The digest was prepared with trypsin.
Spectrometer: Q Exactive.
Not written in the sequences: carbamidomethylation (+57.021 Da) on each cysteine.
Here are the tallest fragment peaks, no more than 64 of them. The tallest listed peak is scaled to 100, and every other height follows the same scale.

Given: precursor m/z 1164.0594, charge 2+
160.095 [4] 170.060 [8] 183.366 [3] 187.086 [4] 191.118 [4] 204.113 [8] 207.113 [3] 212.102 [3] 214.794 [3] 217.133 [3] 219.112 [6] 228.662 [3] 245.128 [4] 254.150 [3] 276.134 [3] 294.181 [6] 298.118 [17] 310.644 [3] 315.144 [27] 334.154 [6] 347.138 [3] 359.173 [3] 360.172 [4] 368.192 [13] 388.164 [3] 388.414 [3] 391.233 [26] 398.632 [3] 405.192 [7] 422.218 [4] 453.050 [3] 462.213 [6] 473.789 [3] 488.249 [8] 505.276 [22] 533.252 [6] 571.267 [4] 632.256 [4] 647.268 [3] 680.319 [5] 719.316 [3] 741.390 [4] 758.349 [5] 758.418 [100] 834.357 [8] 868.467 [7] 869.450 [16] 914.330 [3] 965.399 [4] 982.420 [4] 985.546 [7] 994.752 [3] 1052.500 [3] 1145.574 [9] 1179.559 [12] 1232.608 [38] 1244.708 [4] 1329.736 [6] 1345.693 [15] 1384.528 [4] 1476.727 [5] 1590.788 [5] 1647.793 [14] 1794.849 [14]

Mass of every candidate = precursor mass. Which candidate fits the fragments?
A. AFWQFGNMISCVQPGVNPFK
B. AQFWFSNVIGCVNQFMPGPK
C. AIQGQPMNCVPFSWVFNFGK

It's A: AFWQFGNMISCVQPGVNPFK.

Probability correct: 99%
Annotation:
ion	m/z
a2	191.118
int(NP)	212.102
int(PF-28)	217.133
b2	219.112
int(PF)	245.128
int(PGV)	254.150
int(QF)	276.134
y2	294.181
int(WQ)	315.144
int(FW)	334.154
int(SCV)	347.138
int(NMI)	359.173
int(PGVN)	368.192
int(CVQ)	388.164
y3	391.233
b3	405.192
int(FWQ)	462.213
y4-17	488.249
y4	505.276
b4	533.252
b5	680.319
y7-17	741.390
y7	758.418
b7-17	834.357
y8-17	869.450
b8-17	965.399
b8	982.420
y9	985.546
y10	1145.574
y11	1232.608
y12	1345.693
y13	1476.727
y14	1590.788
y15	1647.793
y16	1794.849